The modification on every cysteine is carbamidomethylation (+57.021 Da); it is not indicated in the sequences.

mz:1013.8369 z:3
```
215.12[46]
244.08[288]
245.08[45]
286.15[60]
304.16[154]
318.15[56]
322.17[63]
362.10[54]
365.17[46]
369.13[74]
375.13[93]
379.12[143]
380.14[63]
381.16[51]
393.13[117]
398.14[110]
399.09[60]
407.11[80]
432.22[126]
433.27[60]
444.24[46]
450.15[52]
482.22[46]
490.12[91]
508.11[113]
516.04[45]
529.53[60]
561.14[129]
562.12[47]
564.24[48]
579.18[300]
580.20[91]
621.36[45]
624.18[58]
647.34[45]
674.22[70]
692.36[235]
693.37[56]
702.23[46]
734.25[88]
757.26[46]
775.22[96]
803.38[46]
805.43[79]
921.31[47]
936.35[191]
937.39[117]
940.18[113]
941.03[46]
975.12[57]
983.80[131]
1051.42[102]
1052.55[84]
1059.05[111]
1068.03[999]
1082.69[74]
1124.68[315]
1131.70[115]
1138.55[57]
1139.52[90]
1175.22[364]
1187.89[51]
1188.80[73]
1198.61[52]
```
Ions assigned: b(3) (244.08), y(2)-H2O (286.15), y(2) (304.16), a(4) (379.12), b(4) (407.11), y(3) (432.22), b(5)-H2O (490.12), b(5) (508.11), b(6)-H2O or y(4)-H2O (561.14), b(6) or y(4) (579.18), y(5) (692.36), y(5) iso1 (693.37), y(6) (805.43), y(7) (936.35), y(7) iso1 (937.39), y(17)^2 (940.18), y(18)^2 (983.80), y(8) (1051.42)
Peptide matches:
1) DAGYTALTLPASHGGGGISVYDMLLFQER, high
Mods: none
Monoisotopic mass: 3038.4808 Da
Precursor error: +2.7 ppm
Share of listed intensity explained: 36%
Backbone bonds with an ion: 11 of 28
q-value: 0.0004
Protein match: Putative acyl-CoA dehydrogenase YdbM (ydbM, P96608)
Protein's organism: Bacillus subtilis
Observed mass: 3038.489 Da

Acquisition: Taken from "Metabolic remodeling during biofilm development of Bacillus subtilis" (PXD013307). Species sampled: Bacillus subtilis subsp. subtilis NCIB 3610 = ATCC 6051 = DSM 10. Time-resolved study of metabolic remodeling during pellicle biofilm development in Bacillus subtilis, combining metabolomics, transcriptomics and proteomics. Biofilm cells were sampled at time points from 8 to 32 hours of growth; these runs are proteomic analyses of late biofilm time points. Proteolysis was carried out with trypsin. MS2 fragmentation method: HCD. Low-resolution MS/MS; allow 0.5 m/z on fragment masses.